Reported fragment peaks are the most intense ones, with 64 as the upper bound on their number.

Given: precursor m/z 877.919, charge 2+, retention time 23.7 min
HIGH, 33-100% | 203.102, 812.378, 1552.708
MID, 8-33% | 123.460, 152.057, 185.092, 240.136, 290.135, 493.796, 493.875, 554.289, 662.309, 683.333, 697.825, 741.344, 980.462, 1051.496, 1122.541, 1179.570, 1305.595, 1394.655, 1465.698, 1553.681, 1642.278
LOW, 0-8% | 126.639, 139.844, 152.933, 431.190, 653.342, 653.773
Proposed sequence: APAADKEEPAAAGSGAASPS (firm, 99%)
Calculated mass: 1753.8119 Da | Share of listed intensity explained: 75% | Backbone bonds with an ion: 12 of 19 | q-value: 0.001 | Protein match: Myristoylated alanine-rich C-kinase substrate (MARCKS, P29966) | Organism: Homo sapiens | Stretches of unproven order: A1-A3, A4-K6, P9-A10, S14-G15, P19-S20
Interpreted peaks:
  185.09 y2-H2O
  203.10 y2
  240.14 b3
  290.14 y3
  554.29 b6
  662.31 b15++
  683.33 b7
  697.83 b16++
  812.38 b8
  980.46 b10
  1051.50 b11
  1122.54 b12
  1179.57 b13
  1305.60 b15-H2O
  1394.66 b16
  1465.70 b17
  1552.71 b18

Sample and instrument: The sample material stems from Homo sapiens. Sample details: strain: C1R.B*35:01; material: B-lymphoblastoid cells; genotype: transfected with HLA-B*35:01; treatment: uninfected; extract: HLA class I peptides immunopurified with W6/32 antibody; fraction: pool 5. Which protease was used? None; the peptides were measured undigested. Spectrometer: Q Exactive.